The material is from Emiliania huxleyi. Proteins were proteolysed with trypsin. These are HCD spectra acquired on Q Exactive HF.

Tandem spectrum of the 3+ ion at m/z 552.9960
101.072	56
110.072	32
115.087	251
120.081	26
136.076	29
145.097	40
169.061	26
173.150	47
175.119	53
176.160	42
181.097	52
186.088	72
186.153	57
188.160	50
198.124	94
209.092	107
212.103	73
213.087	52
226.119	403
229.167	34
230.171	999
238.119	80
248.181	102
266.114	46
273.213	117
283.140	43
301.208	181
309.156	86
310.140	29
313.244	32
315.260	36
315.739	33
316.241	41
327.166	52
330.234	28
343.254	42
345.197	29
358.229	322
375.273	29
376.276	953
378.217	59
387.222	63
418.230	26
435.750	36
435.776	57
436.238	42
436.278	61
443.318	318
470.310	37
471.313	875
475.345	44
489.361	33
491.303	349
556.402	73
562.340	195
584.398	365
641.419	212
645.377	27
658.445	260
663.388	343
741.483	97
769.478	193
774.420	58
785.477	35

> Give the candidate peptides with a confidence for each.
[+229.1629]-AGLLGQPQTADK[+229.1629] - 99%

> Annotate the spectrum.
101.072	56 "Q immonium"
110.072	32 "unknown"
115.087	251 "unknown"
120.081	26 "unknown"
136.076	29 "unknown"
145.097	40 "unknown"
169.061	26 "unknown"
173.150	47 "unknown"
175.119	53 "unknown"
176.160	42 "unknown"
181.097	52 "unknown"
186.088	72 "internal GQ"
186.153	57 "unknown"
188.160	50 "unknown"
198.124	94 "internal QP-CO"
209.092	107 "unknown"
212.103	73 "unknown"
213.087	52 "unknown"
226.119	403 "internal QP"
229.167	34 "unknown"
230.171	999 "cleaved tag"
238.119	80 "unknown"
248.181	102 "unknown"
266.114	46 "unknown"
273.213	117 "a1"
283.140	43 "internal GQP"
301.208	181 "b1"
309.156	86 "internal PQT-H2O"
310.140	29 "unknown"
313.244	32 "unknown"
315.260	36 "unknown"
315.739	33 "unknown"
316.241	41 "unknown"
327.166	52 "internal PQT"
330.234	28 "a2"
343.254	42 "unknown"
345.197	29 "unknown"
358.229	322 "b2"
375.273	29 "unknown"
376.276	953 "y1"
378.217	59 "unknown"
387.222	63 "y5-H2O^2"
418.230	26 "unknown"
435.750	36 "y6-H2O^2"
435.776	57 "unknown"
436.238	42 "y6-NH3^2"
436.278	61 "unknown"
443.318	318 "a3"
470.310	37 "unknown"
471.313	875 "b3"
475.345	44 "unknown"
489.361	33 "unknown"
491.303	349 "y2"
556.402	73 "a4"
562.340	195 "y3"
584.398	365 "b4"
641.419	212 "b5"
645.377	27 "y4-H2O"
658.445	260 "unknown"
663.388	343 "y4"
741.483	97 "a6"
769.478	193 "b6"
774.420	58 "y5-NH3"
785.477	35 "unknown"

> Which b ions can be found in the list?
b1, b2, b3, b4, b5 and b6.

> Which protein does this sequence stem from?
Light harvesting protein (EHUX00137_LOCUS42428, A0A7S3TSB4), residues 98 to 109.

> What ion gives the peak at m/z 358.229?
For m/z 358.229, the assignment is b2: the first 2 residues (AG), charge 1+.